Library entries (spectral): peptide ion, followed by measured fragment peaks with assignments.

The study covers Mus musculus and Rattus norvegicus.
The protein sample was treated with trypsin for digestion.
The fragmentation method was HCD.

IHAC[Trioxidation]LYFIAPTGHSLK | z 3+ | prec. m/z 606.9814
101.07 10
110.07 34 imm(H)
120.08 89 imm(F)
129.10 32 y1-H2O
130.07 13
130.09 9 y1-NH3
132.08 9
136.08 30 imm(Y)
147.11 13 y1
159.09 48
171.15 10
175.12 17
186.12 6
187.09 6
197.13 8
199.18 6
225.10 9 int. HS
233.17 13
246.16 8
247.11 14
251.15 10 b2
275.11 8
302.78 14
322.19 13 b3
347.23 6 y3
355.16 6
365.23 19
366.23 6
370.21 41 y7^2
391.21 10
393.19 10 int. PTGH
409.22 7
462.21 7
473.18 45 b4
480.22 9 int. PTGHS
484.29 6 y4
504.29 23
509.25 14
523.27 12
541.31 15 y5
558.27 21 a5
575.29 8
586.27 56 b5
593.31 9 int. PTGHSL
624.35 6 y6-H2O
636.25 13
638.29 14
642.36 19 y6
643.36 7
721.41 7
735.35 7
739.41 100 y7
749.33 34 b6
783.32 8
810.45 46 y8
814.43 9
841.36 11
847.44 7
863.41 11
868.40 7
896.40 19 b7
923.53 9 y9
976.49 8
1024.43 6
How sure: 0.90